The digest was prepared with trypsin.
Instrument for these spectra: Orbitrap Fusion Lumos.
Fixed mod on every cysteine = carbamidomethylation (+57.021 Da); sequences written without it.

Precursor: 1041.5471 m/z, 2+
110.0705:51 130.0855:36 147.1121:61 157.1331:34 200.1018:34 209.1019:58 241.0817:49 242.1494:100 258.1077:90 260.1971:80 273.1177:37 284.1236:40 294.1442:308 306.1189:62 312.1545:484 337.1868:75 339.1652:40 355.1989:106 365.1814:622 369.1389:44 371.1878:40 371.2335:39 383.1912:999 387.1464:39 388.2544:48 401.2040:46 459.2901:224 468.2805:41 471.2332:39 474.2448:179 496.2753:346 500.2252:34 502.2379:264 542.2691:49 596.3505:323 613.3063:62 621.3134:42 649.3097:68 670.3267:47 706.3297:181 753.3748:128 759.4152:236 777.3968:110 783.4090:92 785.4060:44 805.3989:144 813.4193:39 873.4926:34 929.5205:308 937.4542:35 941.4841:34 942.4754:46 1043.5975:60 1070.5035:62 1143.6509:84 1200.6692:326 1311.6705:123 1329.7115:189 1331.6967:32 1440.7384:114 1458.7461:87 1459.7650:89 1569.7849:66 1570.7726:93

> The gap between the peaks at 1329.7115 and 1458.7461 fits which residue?
The distance between the peaks is 129.0346, which fits the residue mass of glutamate (E), 129.0426.

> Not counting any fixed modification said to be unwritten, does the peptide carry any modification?
Yes: cyclisation to pyroglutamate on the N-terminus.

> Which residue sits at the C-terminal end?
Lysine, K.

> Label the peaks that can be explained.
147.11 y1 | 260.20 y2 | 388.25 y3 | 459.29 y4 | 596.35 y5 | 759.42 y6 | 929.52 y8 | 1143.65 y10 | 1200.67 y11 | 1329.71 y12 | 1458.75 y13 | 312.15 b3 | 383.19 b4 | 496.28 b5 | 753.37 b7 | 130.09 y1-NH3 | 1440.74 y13-H2O | 1569.78 y14-NH3 | 294.14 b3-H2O | 365.18 b4-H2O | 355.20 a4 | 468.28 a5 | 200.10 internal AQ | 209.10 internal HA | 242.15 internal LQ | 258.11 internal QE | 401.20 internal EGTL | 471.23 internal GLYH | 500.23 internal YHAQ | 110.07 immonium H

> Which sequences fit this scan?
{"[Gln->pyro-Glu]-QVTALQEEGTLGLYHAQLK": "confident"}

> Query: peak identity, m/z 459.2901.
The peak at m/z 459.2901 comes from y4, that is, the last 4 residues (AQLK), charge 1+.

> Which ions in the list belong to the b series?
b3, b4, b5 and b7.